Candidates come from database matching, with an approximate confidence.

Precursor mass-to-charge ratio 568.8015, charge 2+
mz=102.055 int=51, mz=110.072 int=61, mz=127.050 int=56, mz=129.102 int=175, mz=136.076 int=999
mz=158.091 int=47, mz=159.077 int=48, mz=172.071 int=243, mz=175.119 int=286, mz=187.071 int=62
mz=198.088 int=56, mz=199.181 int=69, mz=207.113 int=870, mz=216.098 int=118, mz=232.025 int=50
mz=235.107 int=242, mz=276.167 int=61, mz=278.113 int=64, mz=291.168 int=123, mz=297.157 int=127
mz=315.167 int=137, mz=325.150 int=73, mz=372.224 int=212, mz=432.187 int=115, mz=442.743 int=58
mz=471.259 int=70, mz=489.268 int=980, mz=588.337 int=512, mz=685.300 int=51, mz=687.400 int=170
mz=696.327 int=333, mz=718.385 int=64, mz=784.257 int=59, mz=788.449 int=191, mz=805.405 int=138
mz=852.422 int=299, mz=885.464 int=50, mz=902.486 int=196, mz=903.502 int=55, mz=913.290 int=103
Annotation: y3 +SGK 291.17, y5 +PT 489.27, y6 +V 588.34, y7 +V 687.40, y8 +T 788.45, y9 +N 902.49, b2 +AY 235.11, y1-H2O 129.10, y5-H2O 471.26, y9-NH3 885.46, y9-H2O²⁺ 442.74, b4-H2O 432.19, a2 207.11, internal NT-H2O 198.09, internal NT 216.10, internal YN 278.11, internal NTV-H2O 297.16, internal NTV 315.17, immonium Y 136.08
Likeliest peptide: AYNTVVPTSGK
How sure: near certain
PTMs: none
Molecular formula: C50H81N13O17
Calculated monoisotopic mass: 1135.5873 Da
Bond coverage: 6 of 10
Measured neutral mass: 1135.588 Da
Residues the ladder does not order: A1-Y2, P7-T8, S9-K11

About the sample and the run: Peptides were produced with trypsin as the protease. Peptides were fragmented with HCD and the spectra were recorded on Q Exactive HF.